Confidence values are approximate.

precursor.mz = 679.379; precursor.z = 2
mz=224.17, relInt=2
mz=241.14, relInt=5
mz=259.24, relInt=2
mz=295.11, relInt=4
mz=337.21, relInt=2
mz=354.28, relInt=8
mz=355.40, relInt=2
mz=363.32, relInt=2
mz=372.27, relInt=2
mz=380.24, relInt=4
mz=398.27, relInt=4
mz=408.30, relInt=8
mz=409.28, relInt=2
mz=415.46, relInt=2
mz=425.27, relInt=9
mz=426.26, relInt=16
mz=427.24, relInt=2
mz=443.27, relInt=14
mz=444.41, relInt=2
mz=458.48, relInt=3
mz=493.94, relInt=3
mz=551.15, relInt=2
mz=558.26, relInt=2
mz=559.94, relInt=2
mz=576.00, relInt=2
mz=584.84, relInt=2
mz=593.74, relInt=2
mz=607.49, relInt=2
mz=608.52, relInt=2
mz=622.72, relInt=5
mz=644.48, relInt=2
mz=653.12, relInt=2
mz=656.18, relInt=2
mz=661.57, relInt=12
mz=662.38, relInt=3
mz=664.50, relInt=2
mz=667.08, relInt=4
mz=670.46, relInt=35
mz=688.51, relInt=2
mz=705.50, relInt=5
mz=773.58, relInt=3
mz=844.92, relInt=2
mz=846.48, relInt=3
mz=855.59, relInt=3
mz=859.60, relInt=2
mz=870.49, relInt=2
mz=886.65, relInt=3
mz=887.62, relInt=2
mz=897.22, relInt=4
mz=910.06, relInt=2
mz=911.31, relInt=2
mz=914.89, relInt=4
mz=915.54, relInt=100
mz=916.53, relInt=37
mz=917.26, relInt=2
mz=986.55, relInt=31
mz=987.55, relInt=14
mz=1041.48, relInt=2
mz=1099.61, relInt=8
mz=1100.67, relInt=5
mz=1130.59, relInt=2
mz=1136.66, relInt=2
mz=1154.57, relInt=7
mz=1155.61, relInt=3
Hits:
* NGSLAPLGSMLIGK - 99%
Mods: none | Calculated monoisotopic mass: 1356.7435 Da | Explained intensity: 73% | Cleavages seen: 6 of 13 | Neutral mass: 1356.743 Da
Ion assignments:
| m/z | ion |
|---|---|
| 241.14 | b3-H2O |
| 259.24 | b3 |
| 354.28 | b4-H2O |
| 355.40 | b4-H2O 13C |
| 372.27 | b4 |
| 425.27 | b5-H2O |
| 426.26 | b5-NH3 |
| 427.24 | b5-NH3 13C |
| 443.27 | b5 |
| 444.41 | b5 13C |
| 493.94 | y10++ |
| 670.46 | precursor-H2O++ |
| 705.50 | y7 |
| 915.54 | y9 |
| 916.53 | y9 13C |
| 986.55 | y10 |
| 987.55 | y10 13C |
| 1041.48 | b11 |
| 1099.61 | y11 |
| 1100.67 | y11 13C |
| 1154.57 | b12 |
| 1155.61 | b12 13C |

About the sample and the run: The study covers Bathymodiolus thermophilus and Bathymodiolus azoricus. Experimental condition: material: gill tissue. Protein digestion was performed with trypsin. MS2 resolution: low (0.5 m/z tolerance).